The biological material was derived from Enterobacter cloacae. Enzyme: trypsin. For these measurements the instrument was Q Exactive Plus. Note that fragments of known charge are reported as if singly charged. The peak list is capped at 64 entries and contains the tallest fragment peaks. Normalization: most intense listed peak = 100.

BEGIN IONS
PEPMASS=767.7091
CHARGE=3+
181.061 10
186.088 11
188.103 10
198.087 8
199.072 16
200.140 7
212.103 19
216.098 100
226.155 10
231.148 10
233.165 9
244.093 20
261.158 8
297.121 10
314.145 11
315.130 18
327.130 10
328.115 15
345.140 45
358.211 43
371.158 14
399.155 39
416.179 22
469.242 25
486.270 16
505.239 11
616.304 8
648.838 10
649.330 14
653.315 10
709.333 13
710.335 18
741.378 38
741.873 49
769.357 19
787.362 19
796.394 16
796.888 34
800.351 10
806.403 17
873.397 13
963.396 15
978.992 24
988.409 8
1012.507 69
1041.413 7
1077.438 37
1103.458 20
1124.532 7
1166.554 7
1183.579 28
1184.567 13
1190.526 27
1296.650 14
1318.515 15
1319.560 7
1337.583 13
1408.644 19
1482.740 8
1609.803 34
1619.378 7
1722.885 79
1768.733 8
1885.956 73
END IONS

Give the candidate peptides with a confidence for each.
TNEAYLQGQLGNPKGEDQPNK
How sure: confident, 99%

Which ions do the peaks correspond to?
b2+ at 216.098, y16+ at 1722.885, y17+ at 1885.956, y9+ at 1012.507, y14++ 13C at 741.873, b3+ at 345.140, y3+ at 358.211, b4-NH3+ at 399.155, y14++ at 741.378, y15+ at 1609.803, y15-NH3++ at 796.888, y11+ at 1183.579, y4-NH3+ at 469.242, y18++ at 978.992, b4+ at 416.179, int. NE at 244.093, int. NP at 212.103, y7-H2O+ at 769.357, y7+ at 787.362, int. NEA at 315.130, b2-NH3+ at 199.072, y15-H2O++ at 796.394, y4+ at 486.270, b3-NH3+ at 328.115, y12+ at 1296.650, int. QG at 186.088, int. QGQ at 314.145, int. NEA-H2O at 297.121, a2+ at 188.103, y12++ at 648.838, b3-H2O+ at 327.130, int. PK at 226.155, y2+ at 261.158, b2-H2O+ at 198.087, y11-NH3+ at 1166.554

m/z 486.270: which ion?
Identity of m/z 486.270: y4+ - the last 4 residues (QPNK), charge 1+.